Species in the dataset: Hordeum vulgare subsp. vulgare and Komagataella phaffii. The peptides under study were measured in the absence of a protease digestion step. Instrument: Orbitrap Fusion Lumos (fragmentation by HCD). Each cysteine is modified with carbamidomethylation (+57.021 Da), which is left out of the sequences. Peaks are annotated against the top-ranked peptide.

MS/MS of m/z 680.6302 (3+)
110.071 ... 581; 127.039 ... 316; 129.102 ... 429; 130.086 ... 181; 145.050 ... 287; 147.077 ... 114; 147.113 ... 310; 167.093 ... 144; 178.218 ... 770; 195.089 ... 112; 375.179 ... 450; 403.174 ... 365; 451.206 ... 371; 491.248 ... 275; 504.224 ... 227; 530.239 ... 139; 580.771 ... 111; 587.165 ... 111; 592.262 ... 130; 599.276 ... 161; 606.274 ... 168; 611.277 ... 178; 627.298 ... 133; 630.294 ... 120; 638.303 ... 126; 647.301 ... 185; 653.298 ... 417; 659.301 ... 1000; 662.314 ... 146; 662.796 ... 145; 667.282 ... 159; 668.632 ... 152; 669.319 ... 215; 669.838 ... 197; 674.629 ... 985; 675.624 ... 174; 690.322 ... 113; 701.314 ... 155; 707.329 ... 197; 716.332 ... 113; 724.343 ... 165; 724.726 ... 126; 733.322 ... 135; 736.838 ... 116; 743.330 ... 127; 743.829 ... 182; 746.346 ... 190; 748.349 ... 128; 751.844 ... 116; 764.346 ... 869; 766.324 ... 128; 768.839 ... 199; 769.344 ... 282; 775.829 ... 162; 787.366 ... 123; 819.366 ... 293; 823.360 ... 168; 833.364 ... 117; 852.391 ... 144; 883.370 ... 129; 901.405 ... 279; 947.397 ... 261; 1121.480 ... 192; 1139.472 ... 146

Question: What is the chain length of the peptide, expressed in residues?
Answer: It contains 21 residues.

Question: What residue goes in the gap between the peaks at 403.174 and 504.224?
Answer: The gap amounts to 101.050; the matching residue is threonine (T) at residue mass 101.048.

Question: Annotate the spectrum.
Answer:
ion	m/z
y1	147.113
y3^2+	167.093
y5	491.248
y6	606.274
y7	707.329
y8	764.346
y9	901.405
y9^2+	451.206
y11^2+	530.239
y12^2+	580.771
y15^2+	733.322
y16^2+	768.839
y17^2+	819.366
y18^3+	592.262
b4	403.174
b5	504.224
b8	823.360
b12	1139.472
b14^2+	667.282
b20^2+	947.397
y1-H2O	129.102
y1-NH3	130.086
y8-H2O	746.346
y16-CH4SO^2+	736.838
y17-CH4SO^2+	787.366
b12-H2O	1121.480
b16-H2O^2+	766.324
a4	375.179
prec-CH4SO^3+	659.301
prec-H2O^3+	674.629
internal GH	195.089
imm(H)	110.071
y16^2+ 13C	769.344

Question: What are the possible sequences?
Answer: [Gln->pyro-Glu]-QPGHTAM[Oxidation]TGTGTHGTDGTGEK (prob. 0.99)